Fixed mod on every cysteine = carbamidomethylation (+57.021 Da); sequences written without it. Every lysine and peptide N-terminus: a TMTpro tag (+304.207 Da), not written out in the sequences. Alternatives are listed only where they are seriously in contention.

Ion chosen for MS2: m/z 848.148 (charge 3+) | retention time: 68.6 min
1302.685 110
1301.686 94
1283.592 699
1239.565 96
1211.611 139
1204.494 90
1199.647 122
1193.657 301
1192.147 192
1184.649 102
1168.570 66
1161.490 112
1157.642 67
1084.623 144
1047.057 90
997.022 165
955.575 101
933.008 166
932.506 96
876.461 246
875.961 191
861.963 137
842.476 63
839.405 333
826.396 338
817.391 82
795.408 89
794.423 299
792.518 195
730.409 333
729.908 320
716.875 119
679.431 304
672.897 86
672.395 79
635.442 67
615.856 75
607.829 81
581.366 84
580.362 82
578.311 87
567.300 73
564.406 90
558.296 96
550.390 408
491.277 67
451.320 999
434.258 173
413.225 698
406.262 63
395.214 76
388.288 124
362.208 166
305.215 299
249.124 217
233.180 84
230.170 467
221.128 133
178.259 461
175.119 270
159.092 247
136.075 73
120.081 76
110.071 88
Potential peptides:
1. EGSKYGIDEYLEVK [0.99]
Modified residues: only the fixed ones | Elemental formula: C97[13C]21H187N19[15N]6O35 | Calculated mass: 2541.4148 Da | Backbone bonds with an ion: 11 of 13 | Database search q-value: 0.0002 | Protein match: Succinate-semialdehyde dehydrogenase, mitochondrial (Aldh5a1, Q8BWF0) | Location: 503-516 | Protein's organism: Mus musculus | Precursor neutral mass: 2541.422 Da | Order not fixed by the main ion series: K4-G6
Identified fragments: imm. Y 136.075, whole tag 305.215, a1 406.262, b1 434.258, y1 451.320, b2 491.277, y2 550.390, b3 578.311, b6++ 615.856, b7++ 672.395, b7++ isotope 672.897, y3 679.431, b8++ 729.908, b8++ isotope 730.409, y4 792.518, b9++ 794.423, precursor-NH3+++ 842.476, b10++ 875.961, b10++ isotope 876.461, b11++ 932.506, b11++ isotope 933.008, y5 955.575, b12++ 997.022, y6 1084.623, y7 1199.647

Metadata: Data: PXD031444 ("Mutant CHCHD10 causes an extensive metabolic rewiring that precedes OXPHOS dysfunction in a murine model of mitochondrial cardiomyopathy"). The sample was obtained from Mus musculus. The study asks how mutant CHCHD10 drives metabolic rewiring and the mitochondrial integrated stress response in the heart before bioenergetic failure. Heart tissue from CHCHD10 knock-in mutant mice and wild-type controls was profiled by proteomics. Conditions of this sample: material: heart. The protein sample was treated with trypsin for digestion. Measured on Orbitrap Fusion Lumos (HCD).